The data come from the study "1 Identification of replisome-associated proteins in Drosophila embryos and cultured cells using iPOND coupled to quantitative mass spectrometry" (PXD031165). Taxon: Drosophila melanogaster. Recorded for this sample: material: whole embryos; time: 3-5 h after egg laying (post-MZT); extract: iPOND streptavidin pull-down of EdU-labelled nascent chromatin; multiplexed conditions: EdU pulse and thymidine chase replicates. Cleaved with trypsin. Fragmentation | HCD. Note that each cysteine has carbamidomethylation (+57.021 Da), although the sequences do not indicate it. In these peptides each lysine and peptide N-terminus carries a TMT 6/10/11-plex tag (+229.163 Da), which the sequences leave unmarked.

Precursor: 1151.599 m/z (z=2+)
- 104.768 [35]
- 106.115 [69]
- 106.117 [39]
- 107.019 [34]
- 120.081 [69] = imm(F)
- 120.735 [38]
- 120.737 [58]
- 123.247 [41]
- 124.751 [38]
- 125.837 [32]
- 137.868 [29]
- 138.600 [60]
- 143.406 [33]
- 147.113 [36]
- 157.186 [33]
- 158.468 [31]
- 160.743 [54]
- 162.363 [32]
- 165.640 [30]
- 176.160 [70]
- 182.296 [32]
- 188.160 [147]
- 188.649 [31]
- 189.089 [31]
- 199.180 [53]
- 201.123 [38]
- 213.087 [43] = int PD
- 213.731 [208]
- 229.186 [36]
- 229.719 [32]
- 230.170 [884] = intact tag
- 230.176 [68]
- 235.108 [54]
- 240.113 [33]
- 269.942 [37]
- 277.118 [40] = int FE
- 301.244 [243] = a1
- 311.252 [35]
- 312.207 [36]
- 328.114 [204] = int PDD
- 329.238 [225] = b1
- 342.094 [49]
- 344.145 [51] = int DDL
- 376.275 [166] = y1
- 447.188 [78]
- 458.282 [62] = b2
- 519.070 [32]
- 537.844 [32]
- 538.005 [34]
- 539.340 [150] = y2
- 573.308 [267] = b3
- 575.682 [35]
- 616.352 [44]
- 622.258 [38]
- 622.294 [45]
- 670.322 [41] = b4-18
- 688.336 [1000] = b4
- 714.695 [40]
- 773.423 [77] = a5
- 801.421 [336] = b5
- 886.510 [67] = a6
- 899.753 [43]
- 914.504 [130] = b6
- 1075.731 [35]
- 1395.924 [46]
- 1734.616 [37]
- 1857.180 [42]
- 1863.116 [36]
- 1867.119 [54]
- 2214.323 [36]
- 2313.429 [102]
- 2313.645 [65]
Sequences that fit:
  VEDDLIVFPDDFEYK [very strong, 99%]
Mods: only the fixed ones | Elemental formula: C102[13C]8H162N18[15N]2O33 | Explained intensity: 61% | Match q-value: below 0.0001